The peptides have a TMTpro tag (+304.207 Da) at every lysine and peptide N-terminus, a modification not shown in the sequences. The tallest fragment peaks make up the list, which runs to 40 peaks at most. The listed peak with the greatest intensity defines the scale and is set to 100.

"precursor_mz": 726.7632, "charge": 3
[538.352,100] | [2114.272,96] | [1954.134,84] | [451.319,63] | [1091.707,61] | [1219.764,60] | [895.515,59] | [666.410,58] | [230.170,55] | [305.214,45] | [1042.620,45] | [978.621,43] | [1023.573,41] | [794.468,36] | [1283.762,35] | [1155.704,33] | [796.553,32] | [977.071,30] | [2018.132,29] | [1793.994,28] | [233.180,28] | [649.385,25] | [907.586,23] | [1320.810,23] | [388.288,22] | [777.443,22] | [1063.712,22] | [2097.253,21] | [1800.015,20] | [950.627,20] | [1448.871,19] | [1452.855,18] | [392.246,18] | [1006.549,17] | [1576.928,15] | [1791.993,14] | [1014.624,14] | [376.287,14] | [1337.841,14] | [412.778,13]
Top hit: SKM[Oxidation]AIQTQQSK
How sure: firm
Modified residues: oxidation on M3 | Theoretical neutral mass: 2177.2660 Da | Precursor mass error: +0.8 ppm | Share of listed intensity explained: 64% | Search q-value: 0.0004 | Protein match: Mitochondrial import receptor subunit TOM40 homolog (Tomm40, Q9QYA2) | Protein positions: 174-184
Peaks accounted for:
m/z 305.214: cleaved tag
m/z 392.246: b1
m/z 412.778: b2(2+)
m/z 451.319: y1
m/z 538.352: y2
m/z 649.385: y3-NH3
m/z 666.410: y3
m/z 777.443: y4-NH3
m/z 794.468: y4
m/z 796.553: a2
m/z 895.515: y5
m/z 907.586: b3-CH4SO
m/z 978.621: b4-CH4SO
m/z 1006.549: y6-NH3
m/z 1014.624: a4
m/z 1023.573: y6
m/z 1042.620: b4
m/z 1091.707: b5-CH4SO
m/z 1155.704: b5
m/z 1219.764: b6-CH4SO
m/z 1283.762: b6
m/z 1320.810: b7-CH4SO
m/z 1448.871: b8-CH4SO
m/z 1576.928: b9-CH4SO

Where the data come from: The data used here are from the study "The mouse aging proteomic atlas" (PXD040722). The sample material stems from Mus musculus. Sample details: strain: C57BL/6J; genotype: wild type; mixed in run: ages 6, 15, 24 and 30 months. The proteins underwent trypsin digestion. Instrument used: Orbitrap Fusion Lumos.